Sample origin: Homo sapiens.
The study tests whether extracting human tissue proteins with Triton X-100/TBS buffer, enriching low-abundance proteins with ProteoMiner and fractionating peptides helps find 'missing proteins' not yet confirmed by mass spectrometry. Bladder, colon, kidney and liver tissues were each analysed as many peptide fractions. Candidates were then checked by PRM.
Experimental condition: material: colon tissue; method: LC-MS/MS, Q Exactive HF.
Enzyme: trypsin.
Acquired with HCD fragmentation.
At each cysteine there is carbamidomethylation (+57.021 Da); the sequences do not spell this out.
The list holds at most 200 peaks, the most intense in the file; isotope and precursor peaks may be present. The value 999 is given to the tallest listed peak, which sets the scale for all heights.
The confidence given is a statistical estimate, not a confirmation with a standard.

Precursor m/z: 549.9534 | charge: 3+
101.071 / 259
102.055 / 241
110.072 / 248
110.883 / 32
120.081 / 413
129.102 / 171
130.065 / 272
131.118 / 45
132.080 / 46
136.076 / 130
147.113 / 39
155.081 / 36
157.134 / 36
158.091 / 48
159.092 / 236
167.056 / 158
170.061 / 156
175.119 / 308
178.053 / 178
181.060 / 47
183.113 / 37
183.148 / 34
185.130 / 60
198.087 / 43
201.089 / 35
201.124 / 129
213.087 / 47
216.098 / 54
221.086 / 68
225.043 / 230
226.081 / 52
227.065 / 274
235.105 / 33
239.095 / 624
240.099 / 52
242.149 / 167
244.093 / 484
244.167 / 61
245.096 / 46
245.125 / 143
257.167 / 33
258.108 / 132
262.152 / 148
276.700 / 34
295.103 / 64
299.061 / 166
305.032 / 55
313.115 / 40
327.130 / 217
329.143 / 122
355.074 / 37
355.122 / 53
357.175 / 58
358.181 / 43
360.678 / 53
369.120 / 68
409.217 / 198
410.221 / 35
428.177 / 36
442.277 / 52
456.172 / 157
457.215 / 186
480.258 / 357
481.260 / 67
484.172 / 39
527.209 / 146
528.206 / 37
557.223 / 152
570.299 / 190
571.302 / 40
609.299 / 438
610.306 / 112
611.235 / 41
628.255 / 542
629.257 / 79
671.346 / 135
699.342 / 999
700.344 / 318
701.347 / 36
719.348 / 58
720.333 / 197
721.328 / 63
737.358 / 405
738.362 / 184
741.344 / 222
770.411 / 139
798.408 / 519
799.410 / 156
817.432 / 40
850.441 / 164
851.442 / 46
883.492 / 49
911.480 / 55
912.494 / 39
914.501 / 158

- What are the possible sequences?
  RENGLEVLQEAFSR (confidence 99%)

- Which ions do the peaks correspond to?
  - imm Q, 101.071
- imm E, 102.055
- imm F, 120.081
- y1-NH3, 158.091
- y1, 175.119
- y2-NH3, 245.125
- y2, 262.152
- internal QEA, 329.143
- y3, 409.217
- y3 M+1, 410.221
- b4, 457.215
- y4, 480.258
- y4 M+1, 481.260
- b5, 570.299
- b5 M+1, 571.302
- y5, 609.299
- y5 M+1, 610.306
- a6, 671.346
- b6, 699.342
- b6 M+1, 700.344
- b6 M+2, 701.347
- y6-H2O, 719.348
- y6-NH3, 720.333
- y6, 737.358
- y6 M+1, 738.362
- a7, 770.411
- b7, 798.408
- b7 M+1, 799.410
- y7, 850.441
- y7 M+1, 851.442